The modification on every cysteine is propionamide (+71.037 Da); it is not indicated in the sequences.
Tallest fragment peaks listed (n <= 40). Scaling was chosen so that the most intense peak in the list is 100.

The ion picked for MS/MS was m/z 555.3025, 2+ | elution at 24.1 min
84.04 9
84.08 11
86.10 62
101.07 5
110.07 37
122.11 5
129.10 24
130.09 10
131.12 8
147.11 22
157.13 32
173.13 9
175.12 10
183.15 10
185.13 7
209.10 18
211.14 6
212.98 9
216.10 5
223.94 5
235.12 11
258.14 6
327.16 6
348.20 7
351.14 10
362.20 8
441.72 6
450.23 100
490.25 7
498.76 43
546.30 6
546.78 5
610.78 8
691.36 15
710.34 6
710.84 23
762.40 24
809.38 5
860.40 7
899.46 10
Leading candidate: LPHATEVSQK
P(correct): 99%
PTMs: none
Molecular formula: C48H80N14O16
Calculated monoisotopic mass: 1108.5877 Da
Intensity explained: 75%
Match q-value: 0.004
Source protein: Apolipoprotein A-IV (APOA4, Q32PJ2)
Interpreted peaks:
84.04 9 immonium E-H2O
84.08 11 immonium K-NH3
86.10 62 immonium L/I
101.07 5 immonium Q
110.07 37 immonium H
122.11 5 n/a
129.10 24 y1-H2O
130.09 10 y1-NH3
131.12 8 n/a
147.11 22 y1
157.13 32 n/a
173.13 9 n/a
175.12 10 n/a
183.15 10 a2
185.13 7 n/a
209.10 18 int. HA
211.14 6 b2
212.98 9 n/a
216.10 5 int. SQ
223.94 5 n/a
235.12 11 int. PH
258.14 6 y2-NH3
327.16 6 n/a
348.20 7 b3
351.14 10 n/a
362.20 8 y3
441.72 6 y8-NH3²⁺
450.23 100 y8²⁺
490.25 7 n/a
498.76 43 y9²⁺
546.30 6 precursor-H2O²⁺
546.78 5 precursor-NH3²⁺
610.78 8 n/a
691.36 15 y6
710.34 6 n/a
710.84 23 n/a
762.40 24 y7
809.38 5 n/a
860.40 7 n/a
899.46 10 y8

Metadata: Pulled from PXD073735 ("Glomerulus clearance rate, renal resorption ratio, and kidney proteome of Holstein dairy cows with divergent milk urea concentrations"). Origin (species): Bos taurus. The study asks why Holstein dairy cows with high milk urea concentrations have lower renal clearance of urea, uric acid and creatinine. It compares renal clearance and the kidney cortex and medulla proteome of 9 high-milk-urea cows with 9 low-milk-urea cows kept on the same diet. Experimental condition: strain: German Holstein; material: kidney cortex and medulla; medium: total mixed ration, 15% crude protein. The protease used was trypsin. Mass spectrometer: Q Exactive HF.